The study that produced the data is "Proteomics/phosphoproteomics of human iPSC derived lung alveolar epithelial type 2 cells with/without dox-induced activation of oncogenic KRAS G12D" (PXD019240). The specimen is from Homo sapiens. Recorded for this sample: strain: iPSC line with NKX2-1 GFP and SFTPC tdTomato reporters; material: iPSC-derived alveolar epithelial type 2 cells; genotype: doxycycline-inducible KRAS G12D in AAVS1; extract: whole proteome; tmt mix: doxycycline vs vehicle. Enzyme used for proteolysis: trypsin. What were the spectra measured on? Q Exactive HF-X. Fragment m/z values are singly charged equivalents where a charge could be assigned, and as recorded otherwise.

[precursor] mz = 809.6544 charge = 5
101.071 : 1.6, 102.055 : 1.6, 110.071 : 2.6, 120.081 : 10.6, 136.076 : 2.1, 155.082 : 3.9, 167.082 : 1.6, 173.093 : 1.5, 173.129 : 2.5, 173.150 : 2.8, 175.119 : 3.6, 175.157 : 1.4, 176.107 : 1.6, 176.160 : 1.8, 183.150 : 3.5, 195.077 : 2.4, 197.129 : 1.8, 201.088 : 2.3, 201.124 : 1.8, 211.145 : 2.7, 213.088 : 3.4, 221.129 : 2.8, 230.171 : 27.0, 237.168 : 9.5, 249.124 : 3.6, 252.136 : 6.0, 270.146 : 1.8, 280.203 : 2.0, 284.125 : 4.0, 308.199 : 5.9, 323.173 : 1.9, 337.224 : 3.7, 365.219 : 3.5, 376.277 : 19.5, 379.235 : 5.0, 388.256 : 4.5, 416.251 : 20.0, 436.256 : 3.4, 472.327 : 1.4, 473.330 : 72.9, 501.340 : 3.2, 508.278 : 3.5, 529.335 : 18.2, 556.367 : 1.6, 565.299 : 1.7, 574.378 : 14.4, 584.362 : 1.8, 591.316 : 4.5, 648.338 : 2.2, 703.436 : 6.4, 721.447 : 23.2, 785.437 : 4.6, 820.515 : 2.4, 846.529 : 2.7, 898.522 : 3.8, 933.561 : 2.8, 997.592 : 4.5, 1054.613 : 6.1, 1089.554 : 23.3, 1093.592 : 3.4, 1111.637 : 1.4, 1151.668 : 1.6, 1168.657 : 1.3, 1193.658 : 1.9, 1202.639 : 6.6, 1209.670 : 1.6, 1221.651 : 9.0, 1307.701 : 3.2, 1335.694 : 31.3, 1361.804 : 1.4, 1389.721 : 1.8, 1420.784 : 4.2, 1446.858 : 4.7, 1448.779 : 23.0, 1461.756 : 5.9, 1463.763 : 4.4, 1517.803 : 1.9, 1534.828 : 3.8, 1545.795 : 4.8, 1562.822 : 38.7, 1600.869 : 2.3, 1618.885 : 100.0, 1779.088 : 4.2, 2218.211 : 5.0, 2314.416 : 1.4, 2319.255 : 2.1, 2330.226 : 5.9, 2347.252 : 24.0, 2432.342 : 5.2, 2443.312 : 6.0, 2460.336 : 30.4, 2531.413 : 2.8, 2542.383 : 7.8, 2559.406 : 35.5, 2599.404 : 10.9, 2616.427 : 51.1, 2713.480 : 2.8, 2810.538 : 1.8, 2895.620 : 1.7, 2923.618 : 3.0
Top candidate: (tmt)-K(tmt)C(cam)VSC(cam)QNLNPSNK(tmt)ELVGPPLAETVFTPK(tmt)
Estimated confidence: 99%
Molecular formula: C168[13C]16H303N41[15N]4O51S2; Precursor error: -0.1 ppm; Intensity explained: 68%; Bond coverage: 20 of 27; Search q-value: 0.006; Source protein: E3 SUMO-protein ligase RanBP2 (RANBP2, P49792); Species: Homo sapiens; Precursor neutral mass: 4043.236 Da; Residues whose order the peaks leave open: K1-V3, P10-K13, A21-T23
Assignments: 101.071 (immonium Q) | 102.055 (immonium E) | 120.081 (immonium F) | 155.082 (internal GP) | 173.093 (internal AE-CO) | 173.129 (internal TV-CO) | 183.150 (internal PL-CO) | 201.088 (internal AE) | 201.124 (internal TV) | 211.145 (internal PL) | 221.129 (internal FT-CO) | 230.171 (cleaved tag) | 237.168 (y2++) | 249.124 (internal FT) | 252.136 (internal GPP) | 308.199 (internal PPL) | 365.219 (internal GPPL) | 376.277 (y1) | 379.235 (internal PPLA) | 473.330 (y2) | 508.278 (internal PPLAE) | 556.367 (y3-H2O) | 574.378 (y3) | 703.436 (y4-H2O) | 721.447 (y4) | 785.437 (internal PSNK(tmt)E) | 820.515 (y5) | 846.529 (b3) | 898.522 (internal PSNK(tmt)EL) | 933.561 (b4) | 1093.592 (b5) | 1193.658 (a6) | 1221.651 (b6) | 1307.701 (a7) | 1335.694 (b7) | 1420.784 (a8) | 1448.779 (b8) | 1534.828 (a9) | 1545.795 (b9-NH3) | 1562.822 (b9) | 2218.211 (b13) | 2319.255 (a14) | 2330.226 (b14-NH3) | 2347.252 (b14) | 2432.342 (a15) | 2443.312 (b15-NH3) | 2460.336 (b15) | 2531.413 (a16) | 2542.383 (b16-NH3) | 2559.406 (b16) | 2599.404 (b17-NH3) | 2616.427 (b17) | 2713.480 (b18) | 2810.538 (b19) | 2895.620 (a20) | 2923.618 (b20)